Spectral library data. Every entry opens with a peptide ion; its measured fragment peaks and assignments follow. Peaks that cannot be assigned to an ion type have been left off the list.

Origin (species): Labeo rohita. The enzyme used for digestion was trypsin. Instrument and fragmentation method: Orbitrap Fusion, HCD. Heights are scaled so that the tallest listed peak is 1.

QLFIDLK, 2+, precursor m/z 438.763
```
101.0699 (0.059) = a1
120.0796 (0.866) = imm. F
129.1010 (0.411) = y1-H2O
130.0851 (0.274) = y1-NH3
147.1115 (0.550) = y1
201.1221 (0.104) = int. ID-CO
214.1536 (0.244) = a2
224.1378 (0.294) = b2-H2O
225.1215 (0.048) = b2-NH3
229.1165 (0.077) = int. ID
233.1631 (0.242) = int. LF-CO
242.1482 (0.068) = b2
242.1845 (0.090) = y2-H2O
260.1950 (1.000) = y2
261.1578 (0.098) = int. LF
318.1888 (0.056) = y5²⁺
371.2058 (0.181) = b3-H2O
375.2213 (0.475) = y3
376.1837 (0.322) = int. FID
389.2136 (0.039) = b3
429.7561 (0.159) = parent-H2O²⁺
484.2891 (0.085) = b4-H2O
488.3052 (0.331) = y4
599.3160 (0.479) = b5-H2O
635.3735 (0.447) = y5
748.4504 (0.065) = y6
```
Probability correct: 0.99

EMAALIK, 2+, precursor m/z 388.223
```
102.0541 (0.126) = a1
104.0517 (0.135) = imm. M
129.1011 (0.585) = y1-H2O
130.0850 (0.392) = y1-NH3
147.1116 (1.000) = y1
233.0939 (0.251) = a2
242.1846 (0.091) = y2-H2O
243.0773 (0.120) = b2-H2O
256.1640 (0.636) = int. AAL
260.1953 (0.727) = y2
274.1201 (0.096) = int. MAA
314.1153 (0.519) = b3-H2O
369.2457 (0.084) = int. AALI
373.2802 (0.373) = y3
385.1525 (0.159) = b4-H2O
444.3156 (0.414) = y4
515.3525 (0.756) = y5
646.3967 (0.064) = y6
```
Probability correct: 0.99